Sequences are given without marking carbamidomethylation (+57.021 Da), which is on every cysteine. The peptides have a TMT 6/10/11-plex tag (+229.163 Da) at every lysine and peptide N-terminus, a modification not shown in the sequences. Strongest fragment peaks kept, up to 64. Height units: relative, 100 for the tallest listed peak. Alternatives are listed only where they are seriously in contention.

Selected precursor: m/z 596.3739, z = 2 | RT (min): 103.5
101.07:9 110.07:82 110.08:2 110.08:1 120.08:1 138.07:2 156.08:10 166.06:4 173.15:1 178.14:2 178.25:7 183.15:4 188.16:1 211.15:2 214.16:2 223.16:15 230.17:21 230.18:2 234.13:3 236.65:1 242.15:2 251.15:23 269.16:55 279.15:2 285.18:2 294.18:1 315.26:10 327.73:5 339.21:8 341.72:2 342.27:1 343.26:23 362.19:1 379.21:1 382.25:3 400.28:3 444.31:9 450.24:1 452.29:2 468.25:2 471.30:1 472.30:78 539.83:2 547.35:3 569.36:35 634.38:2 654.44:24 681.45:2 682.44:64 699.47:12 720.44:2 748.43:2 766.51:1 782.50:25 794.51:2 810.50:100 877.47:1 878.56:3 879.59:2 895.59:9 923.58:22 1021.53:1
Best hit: IEPIQIHL, 50% / IEPLQIHL, 50%
These differ only by I and L, which have the same mass.
Identified fragments for the first candidate:
- b5+, 810.50
- immonium H, 110.07
- b2+, 472.30
- b4+, 682.44
- y2+, 269.16
- b3+, 569.36
- a5+, 782.50
- a4+, 654.44
- y2-H2O+, 251.15
- b1+, 343.26
- b6+, 923.58
- intact tag, 230.17
- a1+, 315.26
- a6+, 895.59
- a2+, 444.31
- immonium Q, 101.07
- internal-PIQ, 339.21
- internal-PI-CO, 183.15
- y3+, 382.25
- internal-IQ, 242.15
- internal-EPIQ, 468.25
- internal-PI, 211.15
- internal-PIQI, 452.29
- internal-IQ-CO, 214.16
- y6+, 720.44
- internal-QIH, 379.21

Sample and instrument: Species: Desulfitobacterium hafniense DCB-2. Sample conditions: strain: DCB-2; material: cells; extract: OFF-Gel peptide fraction; fraction: 05. Enzyme used for proteolysis: trypsin. Instrument: Orbitrap Fusion Lumos, HCD.